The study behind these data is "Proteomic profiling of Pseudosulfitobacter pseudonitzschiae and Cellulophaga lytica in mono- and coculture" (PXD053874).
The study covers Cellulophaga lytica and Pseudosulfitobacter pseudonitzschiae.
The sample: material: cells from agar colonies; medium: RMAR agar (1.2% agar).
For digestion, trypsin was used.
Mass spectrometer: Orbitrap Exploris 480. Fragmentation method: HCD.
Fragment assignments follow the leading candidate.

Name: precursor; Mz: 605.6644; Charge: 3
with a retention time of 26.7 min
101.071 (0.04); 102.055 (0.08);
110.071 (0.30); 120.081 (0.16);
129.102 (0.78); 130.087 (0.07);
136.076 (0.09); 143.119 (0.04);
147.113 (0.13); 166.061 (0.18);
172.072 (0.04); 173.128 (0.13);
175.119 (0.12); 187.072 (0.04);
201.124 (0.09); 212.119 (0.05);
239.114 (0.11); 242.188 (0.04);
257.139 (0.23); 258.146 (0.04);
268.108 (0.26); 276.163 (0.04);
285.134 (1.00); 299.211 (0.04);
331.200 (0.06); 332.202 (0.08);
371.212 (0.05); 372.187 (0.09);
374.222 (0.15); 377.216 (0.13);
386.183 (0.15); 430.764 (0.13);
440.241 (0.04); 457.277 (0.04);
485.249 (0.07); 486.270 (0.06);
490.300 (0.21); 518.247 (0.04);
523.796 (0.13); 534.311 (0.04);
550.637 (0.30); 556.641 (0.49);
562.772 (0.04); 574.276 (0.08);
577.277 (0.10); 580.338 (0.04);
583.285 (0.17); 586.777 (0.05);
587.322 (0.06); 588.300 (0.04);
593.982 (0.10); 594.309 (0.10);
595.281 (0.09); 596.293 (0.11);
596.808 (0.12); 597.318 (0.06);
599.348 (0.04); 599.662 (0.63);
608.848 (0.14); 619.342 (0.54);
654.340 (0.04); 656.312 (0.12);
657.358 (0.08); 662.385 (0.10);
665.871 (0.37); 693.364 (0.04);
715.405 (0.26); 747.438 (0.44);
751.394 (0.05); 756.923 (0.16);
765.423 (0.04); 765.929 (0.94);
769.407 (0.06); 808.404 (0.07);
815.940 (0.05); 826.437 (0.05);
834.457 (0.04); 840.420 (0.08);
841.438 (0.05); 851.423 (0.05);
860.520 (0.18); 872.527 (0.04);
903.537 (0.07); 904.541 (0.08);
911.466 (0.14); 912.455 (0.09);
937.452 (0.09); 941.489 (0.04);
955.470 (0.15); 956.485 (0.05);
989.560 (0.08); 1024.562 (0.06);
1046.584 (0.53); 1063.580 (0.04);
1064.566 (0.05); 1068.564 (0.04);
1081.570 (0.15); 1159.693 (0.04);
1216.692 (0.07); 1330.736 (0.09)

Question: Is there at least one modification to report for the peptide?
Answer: Nope.

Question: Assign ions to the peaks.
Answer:
* 175.119 = y_1+ +R
* 377.216 = y_3+ +TT
* 490.300 = y_4+ +I
* 619.342 = y_5+ +E
* 747.438 = y_6+ +K
* 374.222 = y_6++
* 860.520 = y_7+ +I
* 430.764 = y_7++
* 989.560 = y_8+ +E
* 1046.584 = y_9+ +G
* 523.796 = y_9++
* 580.338 = y_10++ +I
* 1216.692 = y_11+ +G
* 608.848 = y_11++
* 1330.736 = y_12+ +N
* 665.871 = y_12++
* 715.405 = y_13++ +V
* 765.929 = y_14++ +T
* 834.457 = y_15++ +H
* 556.641 = y_15+++
* 285.134 = b_2+ +FH
* 386.183 = b_3+ +T
* 485.249 = b_4+ +V
* 656.312 = b_6+ +NG
* 769.407 = b_7+ +I
* 955.470 = b_9+ +GE
* 657.358 = y_12-NH3++
* 756.923 = y_14-H2O++
* 751.394 = b_7-H2O+
* 808.404 = b_8-H2O+
* 937.452 = b_9-H2O+
* 654.340 = b_12-H2O++
* 257.139 = a_2+
* 599.662 = p-H2O+++
* 172.072 = internal NG
* 173.128 = internal TV-CO
* 187.072 = internal GE
* 201.124 = internal TV
* 239.114 = internal HT
* 242.188 = internal IK
* 258.146 = internal KE
* 372.187 = internal TVNG
* 102.055 = immonium E
* 110.071 = immonium H
* 120.081 = immonium F

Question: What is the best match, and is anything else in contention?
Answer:
1. FHTVNGIGEIKEITTR - 99%